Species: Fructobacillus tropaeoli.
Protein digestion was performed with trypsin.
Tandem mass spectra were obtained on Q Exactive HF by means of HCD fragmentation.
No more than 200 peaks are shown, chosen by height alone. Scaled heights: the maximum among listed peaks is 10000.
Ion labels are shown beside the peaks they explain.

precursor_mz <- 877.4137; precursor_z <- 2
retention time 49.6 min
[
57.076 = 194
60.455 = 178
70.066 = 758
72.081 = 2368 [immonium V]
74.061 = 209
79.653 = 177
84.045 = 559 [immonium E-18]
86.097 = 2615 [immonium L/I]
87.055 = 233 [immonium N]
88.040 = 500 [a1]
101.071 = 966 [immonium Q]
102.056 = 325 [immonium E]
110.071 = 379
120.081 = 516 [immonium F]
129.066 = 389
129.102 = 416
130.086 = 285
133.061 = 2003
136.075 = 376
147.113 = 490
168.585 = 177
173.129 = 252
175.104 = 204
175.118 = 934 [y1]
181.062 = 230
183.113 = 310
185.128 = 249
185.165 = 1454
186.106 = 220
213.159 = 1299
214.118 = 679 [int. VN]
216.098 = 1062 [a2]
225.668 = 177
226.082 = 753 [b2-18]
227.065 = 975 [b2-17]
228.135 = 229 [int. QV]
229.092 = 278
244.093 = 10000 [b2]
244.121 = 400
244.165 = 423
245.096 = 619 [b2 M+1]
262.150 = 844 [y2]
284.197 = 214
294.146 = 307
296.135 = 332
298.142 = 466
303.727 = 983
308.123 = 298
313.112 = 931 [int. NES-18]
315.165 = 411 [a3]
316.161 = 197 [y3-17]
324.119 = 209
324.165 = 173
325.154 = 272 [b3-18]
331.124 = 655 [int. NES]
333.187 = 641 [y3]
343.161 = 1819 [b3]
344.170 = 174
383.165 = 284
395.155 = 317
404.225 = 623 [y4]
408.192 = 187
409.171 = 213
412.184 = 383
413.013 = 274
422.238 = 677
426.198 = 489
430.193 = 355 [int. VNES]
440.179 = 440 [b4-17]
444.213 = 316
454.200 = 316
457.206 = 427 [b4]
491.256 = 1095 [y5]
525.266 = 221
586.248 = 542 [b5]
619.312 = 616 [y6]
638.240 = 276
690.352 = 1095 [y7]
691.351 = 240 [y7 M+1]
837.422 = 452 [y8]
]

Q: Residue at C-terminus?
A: Arginine, R.

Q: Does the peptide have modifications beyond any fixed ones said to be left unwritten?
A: No, none to report.

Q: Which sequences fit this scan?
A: DQVNESIMFAQSAASR, probability 99%